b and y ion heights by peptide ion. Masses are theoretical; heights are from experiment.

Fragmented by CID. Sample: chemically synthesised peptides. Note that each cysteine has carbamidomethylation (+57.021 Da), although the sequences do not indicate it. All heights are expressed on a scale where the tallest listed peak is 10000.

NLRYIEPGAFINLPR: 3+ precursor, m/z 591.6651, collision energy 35
```
(492.785,10000) "y9^2"
(581.306,9302) "b10^2"
(789.425,7700) "b6"
(499.299,7002) "y4"
(751.412,6299) "b13^2"
(507.772,6099) "b9^2"
(637.848,5698) "b11^2"
(612.383,4900) "y5"
(759.451,4500) "y6"
(380.229,2600) "y6^2"
(272.172,2200) "y2"
(613.848,1899) "y11^2"
(1014.537,1801) "b9"
(557.306,1400) "y10^2"
(660.383,1400) "b5"
(694.870,1400) "b12^2"
(385.256,1200) "y3"
(395.216,1100) "b6^2"
(773.430,900) "y13^2"
(984.562,900) "y9"
(472.253,800) "b8^2"
(830.488,600) "y7"
(1161.605,600) "b10"
(306.695,500) "y5^2"
(443.743,400) "b7^2"
(887.510,400) "y8"
(943.500,400) "b8"
(415.748,300) "y7^2"
(799.938,300) "b14^2"
(228.134,200) "b2"
(330.695,200) "b5^2"
(547.299,200) "b4"
(384.235,100) "b3"
```

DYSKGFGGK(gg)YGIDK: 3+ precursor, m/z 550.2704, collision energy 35
```
(685.857,10000) "y12^2"
(595.309,1801) "y5"
(432.245,900) "y4"
(642.341,700) "y11^2"
(476.248,600) "y8^2"
(279.098,500) "b2"
(694.336,500) "b12^2"
(767.388,500) "y13^2"
(419.227,400) "y6^2"
(527.751,400) "b9^2"
(578.293,400) "y10^2"
(751.849,400) "b13^2"
(262.140,300) "y2"
(447.738,300) "y7^2"
(698.314,300) "b6"
(188.116,200) "y3^2"
(755.336,200) "b7"
(366.130,100) "b3"
(375.224,100) "y3"
(609.283,100) "b10^2"
(637.794,100) "b11^2"
(812.357,100) "b8"
(951.489,100) "y8"
```

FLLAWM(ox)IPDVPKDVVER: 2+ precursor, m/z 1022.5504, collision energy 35
```
(1153.621,10000) "y10"
(842.473,3401) "y7"
(941.541,3201) "y8"
(891.480,2100) "b7"
(1266.705,2000) "y11"
(892.474,1801) "y15^2"
(778.396,1500) "b6"
(835.932,1300) "y14^2"
(1413.741,1300) "y12"
(714.391,1100) "b12^2"
(800.414,1100) "y13^2"
(1202.628,900) "b10"
(502.298,700) "y4"
(631.360,700) "b5"
(1103.559,700) "b9"
(988.532,600) "b8"
(707.374,500) "y12^2"
(1542.802,500) "b13"
(1869.982,500) "b16"
(445.281,400) "b4"
(1056.568,400) "y9"
(1599.820,400) "y13"
(577.314,300) "y10^2"
(617.325,300) "y5"
(949.016,300) "y16^2"
(374.244,200) "b3"
(403.230,200) "y3"
(745.420,200) "y6"
(821.439,200) "b14^2"
(870.973,200) "b15^2"
(935.495,200) "b16^2"
(1641.871,200) "b14"
(633.856,100) "y11^2"
(1299.681,100) "b11"
(1670.857,100) "y14"
```

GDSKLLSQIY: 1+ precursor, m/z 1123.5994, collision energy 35
```
(942.525,10000) "b9"
(951.551,5601) "y8"
(614.351,3000) "b6"
(829.441,2600) "b8"
(701.383,1300) "b7"
(501.267,900) "b5"
(736.424,300) "y6"
(864.519,300) "y7"
(510.256,100) "y4"
```